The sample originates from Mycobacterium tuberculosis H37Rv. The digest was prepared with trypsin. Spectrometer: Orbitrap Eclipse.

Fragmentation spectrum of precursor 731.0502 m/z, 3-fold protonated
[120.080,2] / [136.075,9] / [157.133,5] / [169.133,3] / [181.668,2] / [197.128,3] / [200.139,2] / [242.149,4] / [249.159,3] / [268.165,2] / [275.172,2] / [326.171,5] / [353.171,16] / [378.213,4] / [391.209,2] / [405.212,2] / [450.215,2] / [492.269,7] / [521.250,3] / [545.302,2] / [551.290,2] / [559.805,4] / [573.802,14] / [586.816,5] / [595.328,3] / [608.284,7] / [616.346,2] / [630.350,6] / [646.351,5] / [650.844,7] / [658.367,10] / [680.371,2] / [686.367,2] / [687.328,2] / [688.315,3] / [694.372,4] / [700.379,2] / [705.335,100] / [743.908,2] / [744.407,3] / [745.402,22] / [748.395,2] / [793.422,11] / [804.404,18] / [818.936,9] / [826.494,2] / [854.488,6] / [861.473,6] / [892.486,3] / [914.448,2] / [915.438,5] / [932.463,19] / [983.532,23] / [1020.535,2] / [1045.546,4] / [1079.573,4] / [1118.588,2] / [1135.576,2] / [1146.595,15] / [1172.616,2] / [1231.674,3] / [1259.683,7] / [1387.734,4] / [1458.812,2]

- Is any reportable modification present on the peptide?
  Modifications to report: none.

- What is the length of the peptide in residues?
  Residues: 20.

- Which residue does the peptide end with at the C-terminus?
  R, arginine.

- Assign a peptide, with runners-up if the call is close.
  FSRPGLPVEYLQVPSASMGR
P(correct): 0.99

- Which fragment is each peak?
  imm F (120.080), imm Y (136.075), int. PV-CO (169.133), int. PV (197.128), int. LQ (242.149), int. PGL (268.165), int. PVE (326.171), y7 2+ (353.171), b7 2+ (378.213), b3 (391.209), int. YLQ (405.212), y4 (450.215), b9 2+ (492.269), y5 (521.250), b10 2+ (573.802), y6 (608.284), b6 (658.367), y7-H2O (687.328), y7-NH3 (688.315), b12 2+ (694.372), y7 (705.335), b13 2+ (743.908), b13 2+ 13C (744.407), y8 (804.404), a8 (826.494), b8 (854.488), y9-H2O (914.448), y9-NH3 (915.438), y9 (932.463), b9 (983.532), y10 (1045.546), b10 (1146.595), b11 (1259.683), b12 (1387.734)

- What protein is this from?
  Diacylglycerol acyltransferase/mycolyltransferase Ag85C (fbpC, P9WQN9), residues 47 to 66.

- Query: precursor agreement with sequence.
  Theoretical m/z 731.0491; mass error +1.5 ppm.